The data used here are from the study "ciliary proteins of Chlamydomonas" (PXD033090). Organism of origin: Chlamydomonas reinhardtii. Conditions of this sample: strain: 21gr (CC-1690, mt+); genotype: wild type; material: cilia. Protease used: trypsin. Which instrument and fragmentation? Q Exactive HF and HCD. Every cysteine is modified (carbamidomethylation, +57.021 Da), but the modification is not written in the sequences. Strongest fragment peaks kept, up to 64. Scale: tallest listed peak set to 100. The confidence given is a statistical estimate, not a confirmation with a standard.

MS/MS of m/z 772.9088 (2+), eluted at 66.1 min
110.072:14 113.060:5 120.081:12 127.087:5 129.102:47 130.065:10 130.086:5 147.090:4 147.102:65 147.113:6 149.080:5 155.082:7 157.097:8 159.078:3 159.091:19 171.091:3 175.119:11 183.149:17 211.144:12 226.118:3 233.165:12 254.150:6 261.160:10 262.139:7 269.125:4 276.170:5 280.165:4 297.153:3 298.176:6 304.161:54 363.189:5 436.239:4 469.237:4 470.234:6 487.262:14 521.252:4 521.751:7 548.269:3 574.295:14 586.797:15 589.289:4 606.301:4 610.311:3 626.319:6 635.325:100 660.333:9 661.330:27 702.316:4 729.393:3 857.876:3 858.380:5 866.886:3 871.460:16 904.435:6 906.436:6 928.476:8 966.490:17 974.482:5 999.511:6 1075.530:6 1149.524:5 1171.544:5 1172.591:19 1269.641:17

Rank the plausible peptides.
FKPPTSNIALGDER
Estimated confidence: 99%

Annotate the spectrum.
{"y(12)^2+": 635.325, "y(2)": 304.161, "y(11)": 1172.591, "y(12)": 1269.641, "y(11)^2+": 586.797, "imm(F)": 120.081, "y(1)": 175.119, "y(6)": 660.333, "y(10)": 1075.530, "y(12)-18^2+": 626.319, "y(9)": 974.482, "b(2)": 276.170, "y(5)": 589.289}